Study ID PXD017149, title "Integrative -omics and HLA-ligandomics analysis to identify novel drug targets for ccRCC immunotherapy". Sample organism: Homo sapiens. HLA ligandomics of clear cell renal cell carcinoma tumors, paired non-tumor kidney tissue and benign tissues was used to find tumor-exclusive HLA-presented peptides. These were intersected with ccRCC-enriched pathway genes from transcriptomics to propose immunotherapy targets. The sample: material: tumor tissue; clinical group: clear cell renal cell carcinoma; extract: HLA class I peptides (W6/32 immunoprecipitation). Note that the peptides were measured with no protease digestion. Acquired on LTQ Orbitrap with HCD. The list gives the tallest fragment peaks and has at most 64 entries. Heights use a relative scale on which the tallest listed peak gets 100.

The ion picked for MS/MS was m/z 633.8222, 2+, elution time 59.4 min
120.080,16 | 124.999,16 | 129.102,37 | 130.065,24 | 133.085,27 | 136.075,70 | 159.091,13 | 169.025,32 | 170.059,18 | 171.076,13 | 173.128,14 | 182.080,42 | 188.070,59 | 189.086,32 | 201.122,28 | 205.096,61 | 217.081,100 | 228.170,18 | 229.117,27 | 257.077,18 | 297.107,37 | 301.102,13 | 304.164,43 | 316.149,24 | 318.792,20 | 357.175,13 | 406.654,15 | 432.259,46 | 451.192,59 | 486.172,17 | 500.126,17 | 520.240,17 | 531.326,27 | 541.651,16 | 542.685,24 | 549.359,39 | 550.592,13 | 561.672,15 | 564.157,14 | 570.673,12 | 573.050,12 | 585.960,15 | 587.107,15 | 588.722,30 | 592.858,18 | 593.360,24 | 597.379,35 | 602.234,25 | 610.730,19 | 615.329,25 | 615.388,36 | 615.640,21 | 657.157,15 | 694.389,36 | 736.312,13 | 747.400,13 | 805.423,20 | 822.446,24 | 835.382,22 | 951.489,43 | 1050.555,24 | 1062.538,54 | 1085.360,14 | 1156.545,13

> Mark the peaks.
205.096 → y(1) +W
304.164 → y(2) +V
432.259 → y(3) +K
531.326 → y(4) +V
694.389 → y(5) +Y
822.446 → y(6) +Q
951.489 → y(7) +E
1050.555 → y(8) +V
217.081 → b(2) +SE
316.149 → b(3) +V
736.312 → b(6) +EQY
835.382 → b(7) +V
1062.538 → b(9) +KV
805.423 → y(6)-NH3
189.086 → a(2)
357.175 → internal-VEQ
520.240 → internal-VEQY
136.075 → Imm-Y
159.091 → Imm-W

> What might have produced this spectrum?
SEVEQYVKVW (0.99)